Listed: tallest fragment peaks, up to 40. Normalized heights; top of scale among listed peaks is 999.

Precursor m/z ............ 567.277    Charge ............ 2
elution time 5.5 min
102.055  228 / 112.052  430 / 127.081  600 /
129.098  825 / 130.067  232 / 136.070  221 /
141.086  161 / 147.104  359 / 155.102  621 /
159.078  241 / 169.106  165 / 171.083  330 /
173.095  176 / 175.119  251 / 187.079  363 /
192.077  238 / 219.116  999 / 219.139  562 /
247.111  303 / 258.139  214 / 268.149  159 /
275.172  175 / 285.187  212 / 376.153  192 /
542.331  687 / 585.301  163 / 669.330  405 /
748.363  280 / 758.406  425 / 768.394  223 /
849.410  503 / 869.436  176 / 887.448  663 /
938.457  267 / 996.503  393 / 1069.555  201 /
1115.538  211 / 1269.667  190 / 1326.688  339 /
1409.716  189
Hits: {"M[Oxidation]VESEPAVQK": 0.90}
Modifications: oxidation on M1
Monoisotopic mass: 1132.5434 Da
Cleavages seen: 4 of 9
Order not shown by the fragments: M1-V2, S4-E5, P6-V8, Q9-K10
Fragment ions:
102.055  228 <immonium E> / 112.052  430 <?> / 127.081  600 <?> /
129.098  825 <?> / 130.067  232 <?> / 136.070  221 <?> /
141.086  161 <?> / 147.104  359 <?> / 155.102  621 <?> /
159.078  241 <?> / 169.106  165 <?> / 171.083  330 <?> /
173.095  176 <?> / 175.119  251 <?> / 187.079  363 <?> /
192.077  238 <?> / 219.116  999 <a2> / 219.139  562 <?> /
247.111  303 <b2> / 258.139  214 <?> / 268.149  159 <?> /
275.172  175 <y2> / 285.187  212 <?> / 376.153  192 <b3> /
542.331  687 <y5> / 585.301  163 <?> / 669.330  405 <?> /
748.363  280 <?> / 758.406  425 <y7> / 768.394  223 <?> /
849.410  503 <?> / 869.436  176 <y8-H2O> / 887.448  663 <y8> /
938.457  267 <?> / 996.503  393 <?> / 1069.555  201 <?> /
1115.538  211 <?> / 1269.667  190 <?> / 1326.688  339 <?> /
1409.716  189 <?>

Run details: The peptides result from digestion with trypsin.